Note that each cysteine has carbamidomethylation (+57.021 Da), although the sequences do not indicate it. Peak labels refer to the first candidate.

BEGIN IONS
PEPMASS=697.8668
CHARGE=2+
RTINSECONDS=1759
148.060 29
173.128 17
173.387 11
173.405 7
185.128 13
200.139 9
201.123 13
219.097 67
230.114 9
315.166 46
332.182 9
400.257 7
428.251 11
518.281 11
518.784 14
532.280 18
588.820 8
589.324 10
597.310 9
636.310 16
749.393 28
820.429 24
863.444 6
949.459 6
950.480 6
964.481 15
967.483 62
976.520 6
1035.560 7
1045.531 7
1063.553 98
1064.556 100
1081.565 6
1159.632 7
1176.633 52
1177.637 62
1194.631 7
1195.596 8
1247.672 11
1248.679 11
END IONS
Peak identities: 148.060 y1; 173.128 a2; 185.128 internal-IA; 201.123 b2; 219.097 y2; 315.166 b3; 332.182 y3; 400.257 a4; 428.251 b4; 532.280 b11^2+; 588.820 b12^2+; 589.324 b12^2+ M+1; 820.429 b8; 964.481 b10; 967.483 y10; 1035.560 a11; 1045.531 b11-H2O; 1063.553 b11; 1064.556 b11 M+1; 1176.633 b12; 1177.637 b12 M+1; 1247.672 b13; 1248.679 b13 M+1
Top candidate: SLNLPGHTSGVIAE (near certain, 99%)
Elemental formula: C60H99N17O21; Monoisotopic mass: 1393.7201 Da; Explained intensity: 81%; Protein's organism: Ferrimicrobium acidiphilum; Observed mass: 1393.719 Da

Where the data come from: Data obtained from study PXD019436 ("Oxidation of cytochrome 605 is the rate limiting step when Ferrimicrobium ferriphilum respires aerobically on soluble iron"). The sample comes from Ferrimicrobium acidiphilum DSM 19497. The sample: run type: fraction series; strain: DSM 19497; material: cells; fraction: basic reverse phase fraction 08. The digestion used trypsin. The instrument in this experiment was Orbitrap Fusion; ions were fragmented by HCD.